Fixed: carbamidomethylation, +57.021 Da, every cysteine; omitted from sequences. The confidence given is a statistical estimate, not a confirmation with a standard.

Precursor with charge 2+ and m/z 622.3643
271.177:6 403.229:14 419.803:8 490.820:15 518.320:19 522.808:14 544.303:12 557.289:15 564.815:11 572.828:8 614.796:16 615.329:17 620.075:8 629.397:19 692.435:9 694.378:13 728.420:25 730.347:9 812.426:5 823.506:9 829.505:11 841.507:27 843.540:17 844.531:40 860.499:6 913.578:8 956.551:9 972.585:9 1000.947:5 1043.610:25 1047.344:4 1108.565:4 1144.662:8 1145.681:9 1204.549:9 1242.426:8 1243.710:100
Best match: VTAEK(hib)LIDLR
Certainty: 0.90
Chemical formula: C55H98N14O18; Calculated mass: 1242.7184 Da; Precursor error: -3.5 ppm; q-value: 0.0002; Protein: E3 ubiquitin-protein ligase RNF14 (Rnf14, Q9JI90); Protein's organism: Mus musculus; Observed mass: 1242.714 Da
Annotation: {"y3": 403.23, "y5": 629.40, "y6": 843.54, "y7": 972.59, "y8": 1043.61, "y9": 1144.66, "y9^2+": 572.83, "b5": 615.33, "b6": 728.42, "b7": 841.51, "y2-17": 271.18, "b7-18": 823.51}

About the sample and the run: The sample was prepared from Mus musculus. Sample conditions: material: kidney. Cleavage enzyme: trypsin. Run on timsTOF Pro. Fragments with a clear isotope pattern were recalculated as singly charged ions.